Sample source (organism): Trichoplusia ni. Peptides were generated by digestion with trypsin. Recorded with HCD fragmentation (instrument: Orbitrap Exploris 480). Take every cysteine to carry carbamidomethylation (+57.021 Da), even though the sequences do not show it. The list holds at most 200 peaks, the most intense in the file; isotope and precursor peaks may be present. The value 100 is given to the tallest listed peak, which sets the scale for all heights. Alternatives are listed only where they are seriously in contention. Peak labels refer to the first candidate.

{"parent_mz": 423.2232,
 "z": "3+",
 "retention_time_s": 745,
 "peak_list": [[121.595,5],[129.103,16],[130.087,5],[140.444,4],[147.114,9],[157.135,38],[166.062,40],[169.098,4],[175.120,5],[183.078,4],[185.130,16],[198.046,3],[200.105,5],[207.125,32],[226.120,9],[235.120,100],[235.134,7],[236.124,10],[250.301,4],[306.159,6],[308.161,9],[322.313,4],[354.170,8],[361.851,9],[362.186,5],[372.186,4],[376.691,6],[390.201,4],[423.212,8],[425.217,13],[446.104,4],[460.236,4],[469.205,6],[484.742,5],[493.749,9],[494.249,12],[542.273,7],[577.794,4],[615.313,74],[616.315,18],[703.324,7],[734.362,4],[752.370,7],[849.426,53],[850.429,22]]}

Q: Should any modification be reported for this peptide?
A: No, nothing to report.

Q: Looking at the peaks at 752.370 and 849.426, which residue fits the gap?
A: It works out to 97.056, which fits proline (P) (residue mass 97.053).

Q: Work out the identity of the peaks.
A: 235.120 = internal PH, 615.313 = y5, 849.426 = y7, 157.135 = a2, 207.125 = internal PH-CO, 850.429 = y7 13C, 616.315 = y5 13C, 185.130 = b2, 129.103 = y1-H2O, 425.217 = y7(2+), 236.124 = internal PH 13C, 361.851 = y9(3+), 308.161 = y5(2+), 147.114 = y1, 493.749 = y8(2+), 226.120 = internal PQ, 752.370 = y6, 703.324 = internal PHPQQD, 542.273 = y9(2+), 306.159 = internal APH, 469.205 = internal PQQD, 376.691 = y6(2+), 362.186 = y9(3+) 13C, 484.742 = y8-H2O(2+), 130.087 = y1-NH3, 734.362 = y6-H2O, 390.201 = y3, 460.236 = internal PHPQ, 372.186 = y3-H2O, 169.098 = internal AP, 577.794 = y10(2+)

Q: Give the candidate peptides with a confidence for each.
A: IAPHPHPQQDK
Assignment confidence: high
Could also be: none in contention